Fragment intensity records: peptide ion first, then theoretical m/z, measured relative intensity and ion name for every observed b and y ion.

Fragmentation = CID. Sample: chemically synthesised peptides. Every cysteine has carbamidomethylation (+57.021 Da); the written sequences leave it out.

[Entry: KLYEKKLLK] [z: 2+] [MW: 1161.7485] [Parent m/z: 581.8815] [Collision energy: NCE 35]
m/z | Relative intensity | assignment
242.1863 | 9 | b2
260.1969 | 6 | y2
373.2809 | 6 | y3
405.2496 | 3 | b3
452.2867 | 12 | b7(2+)
461.2920 | 9 | y7(2+)
501.3759 | 9 | y4
508.8288 | 59 | b8(2+)
517.8340 | 100 | y8(2+)
534.2922 | 9 | b4
629.4709 | 16 | y5
662.3872 | 12 | b5
758.5134 | 12 | y6
790.4822 | 9 | b6
903.5662 | 22 | b7
921.5768 | 47 | y7
1016.6503 | 38 | b8
1034.6609 | 38 | y8

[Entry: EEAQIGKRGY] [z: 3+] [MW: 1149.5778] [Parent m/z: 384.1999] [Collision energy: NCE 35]
m/z | Relative intensity | assignment
290.6637 | 22 | y5(2+)
347.2057 | 100 | y6(2+)
378.6980 | 5 | b7(2+)
411.2350 | 44 | y7(2+)
446.7536 | 37 | y8(2+)

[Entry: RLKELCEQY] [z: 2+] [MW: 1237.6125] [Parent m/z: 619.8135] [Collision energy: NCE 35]
m/z | Relative intensity | assignment
182.0812 | 3 | y1
270.1924 | 14 | b2
310.1397 | 10 | y2
398.2874 | 23 | b3
400.7260 | 4 | b6(2+)
439.1823 | 2 | y3
465.2473 | 12 | b7(2+)
485.2209 | 1 | y7(2+)
527.3300 | 25 | b4
529.2766 | 100 | b8(2+)
541.7630 | 2 | y8(2+)
599.2130 | 13 | y4
640.4141 | 32 | b5
712.2971 | 6 | y5
800.4447 | 14 | b6
841.3397 | 2 | y6
929.4873 | 53 | b7
969.4346 | 5 | y7
1057.5459 | 4 | b8
1082.5187 | 2 | y8

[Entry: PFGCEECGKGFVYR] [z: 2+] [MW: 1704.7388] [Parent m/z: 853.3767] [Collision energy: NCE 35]
m/z | Relative intensity | assignment
245.1284 | 1 | b2
302.1499 | 3 | b3
338.1823 | 10 | y2
437.2507 | 10 | y3
462.1806 | 6 | b4
493.7475 | 2 | y8(2+)
558.2687 | 2 | y9(2+)
561.7208 | 1 | b10(2+)
584.3191 | 10 | y4
591.2231 | 10 | b5
622.7900 | 3 | y10(2+)
641.3406 | 63 | y5
702.8054 | 12 | y11(2+)
720.2657 | 12 | b6
731.3161 | 100 | y12(2+)
769.4355 | 9 | y6
804.8503 | 65 | y13(2+)
826.4570 | 30 | y7
880.2964 | 5 | b7
937.3179 | 2 | b8
986.4877 | 46 | y8
1065.4128 | 32 | b9
1115.5303 | 37 | y9
1122.4343 | 4 | b10
1244.5729 | 21 | y10
1269.5027 | 10 | b11
1368.5712 | 12 | b12
1404.6035 | 6 | y11
1461.6250 | 21 | y12
1531.6344 | 11 | b13
1608.6934 | 2 | y13